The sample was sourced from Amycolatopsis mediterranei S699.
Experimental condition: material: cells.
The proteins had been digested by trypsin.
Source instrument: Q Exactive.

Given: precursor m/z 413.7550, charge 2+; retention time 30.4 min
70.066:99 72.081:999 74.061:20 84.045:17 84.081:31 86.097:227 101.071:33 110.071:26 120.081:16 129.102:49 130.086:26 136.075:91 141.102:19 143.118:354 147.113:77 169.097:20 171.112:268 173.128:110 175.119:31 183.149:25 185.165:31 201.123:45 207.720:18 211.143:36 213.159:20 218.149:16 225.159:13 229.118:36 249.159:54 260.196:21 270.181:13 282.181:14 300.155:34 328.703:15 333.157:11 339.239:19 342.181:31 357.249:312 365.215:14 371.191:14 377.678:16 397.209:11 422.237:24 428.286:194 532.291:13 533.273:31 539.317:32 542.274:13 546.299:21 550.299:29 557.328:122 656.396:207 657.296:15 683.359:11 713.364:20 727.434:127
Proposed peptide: VAVEAPLK - 0.99
Elemental formula: C38H67N9O11; Calculated mass: 825.4960 Da; Bonds covered: 7 of 7; Source protein: Chaperonin GroEL (groEL, A0A9R0UDX7); Residues: 443-450
Identified fragments: y1 147.113; y2 260.196; y3 357.249; y4 428.286; y5 557.328; y6 656.396; y6(2+) 328.703; y7 727.434; b2 171.112; b3 270.181; y1-H2O 129.102; y1-NH3 130.086; y3-H2O 339.239; y5-H2O 539.317; a2 143.118; int(AP-CO) 141.102; int(AP) 169.097; int(PL-CO) 183.149; int(VE-CO) 201.123; int(PL) 211.143; int(VE) 229.118; int(APL) 282.181; int(AVE) 300.155; int(AVEA) 371.191; int(VEAP) 397.209; imm(P) 70.066; imm(V) 72.081; imm(E-H2O) 84.045; imm(K-NH3) 84.081; imm(L/I) 86.097